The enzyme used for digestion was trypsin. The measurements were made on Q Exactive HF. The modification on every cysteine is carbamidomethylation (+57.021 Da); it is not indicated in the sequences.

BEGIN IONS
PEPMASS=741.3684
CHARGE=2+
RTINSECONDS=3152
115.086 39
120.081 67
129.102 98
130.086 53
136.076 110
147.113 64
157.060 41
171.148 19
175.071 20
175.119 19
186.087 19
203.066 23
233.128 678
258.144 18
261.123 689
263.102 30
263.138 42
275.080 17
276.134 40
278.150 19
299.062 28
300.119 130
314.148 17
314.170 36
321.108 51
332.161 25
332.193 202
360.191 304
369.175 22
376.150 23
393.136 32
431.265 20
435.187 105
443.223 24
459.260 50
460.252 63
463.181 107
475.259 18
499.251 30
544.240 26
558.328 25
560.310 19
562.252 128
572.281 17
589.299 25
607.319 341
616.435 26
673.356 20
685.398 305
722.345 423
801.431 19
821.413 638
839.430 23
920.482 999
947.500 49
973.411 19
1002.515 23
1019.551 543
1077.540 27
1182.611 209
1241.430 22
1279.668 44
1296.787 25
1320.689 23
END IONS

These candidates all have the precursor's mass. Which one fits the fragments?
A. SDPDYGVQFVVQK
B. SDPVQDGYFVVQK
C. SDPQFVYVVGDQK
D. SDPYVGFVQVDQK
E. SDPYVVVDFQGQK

Option E, SDPYVVVDFQGQK. Ion matches (b and y): 5 for A, 5 for B, 5 for C, 9 for D and 14 for E.

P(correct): 0.99
Matched peaks: 120.081 is F immonium | 129.102 is y1-H2O | 130.086 is y1-NH3 | 136.076 is Y immonium | 147.113 is y1 | 175.071 is a2 | 186.087 is int QG | 203.066 is b2 | 233.128 is int PY-CO | 258.144 is y2-NH3 | 261.123 is int PY | 263.102 is int DF | 263.138 is int YV | 276.134 is int FQ | 300.119 is b3 | 314.170 is int VVD | 332.193 is y3 | 360.191 is int PYV | 376.150 is int DPY | 435.187 is a4 | 443.223 is y4-NH3 | 459.260 is int PYVV | 460.252 is y4 | 463.181 is b4 | 544.240 is b5-H2O | 558.328 is int PYVVV | 562.252 is b5 | 607.319 is y5 | 673.356 is int PYVVVD | 722.345 is y6 | 821.413 is y7 | 920.482 is y8 | 1019.551 is y9 | 1182.611 is y10 | 1279.668 is y11